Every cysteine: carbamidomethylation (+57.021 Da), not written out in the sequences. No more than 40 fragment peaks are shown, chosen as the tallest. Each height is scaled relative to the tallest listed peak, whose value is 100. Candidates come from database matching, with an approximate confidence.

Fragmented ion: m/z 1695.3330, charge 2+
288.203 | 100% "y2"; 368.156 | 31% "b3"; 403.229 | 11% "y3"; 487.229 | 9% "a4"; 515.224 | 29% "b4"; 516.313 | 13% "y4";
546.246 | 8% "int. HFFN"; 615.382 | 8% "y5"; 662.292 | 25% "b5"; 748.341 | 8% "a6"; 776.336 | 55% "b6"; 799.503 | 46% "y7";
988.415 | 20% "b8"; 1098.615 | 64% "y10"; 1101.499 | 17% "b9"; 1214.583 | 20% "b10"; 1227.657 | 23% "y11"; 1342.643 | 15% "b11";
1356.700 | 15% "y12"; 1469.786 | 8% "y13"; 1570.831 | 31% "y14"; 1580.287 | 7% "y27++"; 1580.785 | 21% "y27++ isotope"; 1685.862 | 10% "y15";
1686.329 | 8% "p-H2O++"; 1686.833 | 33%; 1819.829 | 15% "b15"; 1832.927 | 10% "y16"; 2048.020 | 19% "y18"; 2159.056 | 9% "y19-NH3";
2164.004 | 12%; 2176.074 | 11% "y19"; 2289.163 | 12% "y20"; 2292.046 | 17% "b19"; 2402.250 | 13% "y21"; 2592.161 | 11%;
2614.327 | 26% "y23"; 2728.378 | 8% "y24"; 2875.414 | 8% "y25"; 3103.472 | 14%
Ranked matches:
  TEHFFNPDLLQSQFDTLEEPSDALVLDIR [0.99]
Modified residues: none
Formula: C152H229N37O51
Protein's organism: Cupriavidus necator
Neutral mass: 3388.651 Da
Order not shown by the fragments: T1-E2, P7-D8, S12-Q13, P20-D22, A23-L24, I28-R29

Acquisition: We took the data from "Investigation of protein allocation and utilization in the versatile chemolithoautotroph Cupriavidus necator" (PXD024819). Sample from Cupriavidus necator H16. Enzyme: trypsin. Run on Q Exactive HF, fragmented with HCD.